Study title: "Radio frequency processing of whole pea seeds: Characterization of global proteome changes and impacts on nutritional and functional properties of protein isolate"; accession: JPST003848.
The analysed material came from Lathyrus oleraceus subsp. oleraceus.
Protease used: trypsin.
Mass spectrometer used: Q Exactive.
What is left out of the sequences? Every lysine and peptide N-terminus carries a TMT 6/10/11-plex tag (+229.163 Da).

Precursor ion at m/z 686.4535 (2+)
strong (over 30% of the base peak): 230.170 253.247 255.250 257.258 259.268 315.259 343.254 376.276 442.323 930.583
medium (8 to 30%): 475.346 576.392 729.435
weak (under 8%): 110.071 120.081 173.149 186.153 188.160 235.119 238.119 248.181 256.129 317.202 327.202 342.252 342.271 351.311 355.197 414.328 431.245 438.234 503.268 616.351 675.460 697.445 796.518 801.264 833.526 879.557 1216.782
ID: IVPSAVTVK, high, 99%
Molecular formula: C58[13C]8H116N12[15N]2O16; Calculated mass: 1370.8903 Da; Explained intensity: 49%; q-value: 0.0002; From protein: adenylate kinase (KIW84_074780, A0A9D4VSC0); Protein positions: 162-170; Species: Pisum sativum; Observed mass: 1370.892 Da
Fragment ions: intact tag (230.170), b1 (343.254), a1 (315.259), y1 (376.276), y7 (930.583), b2 (442.323), y3 (576.392), y2 (475.346), b5 (697.445), a2 (414.328), internal-PSA (256.129), y4 (675.460), internal-PSA-H2O (238.119), internal-VPSA (355.197), y6 (833.526), b6 (796.518), b7-H2O (879.557)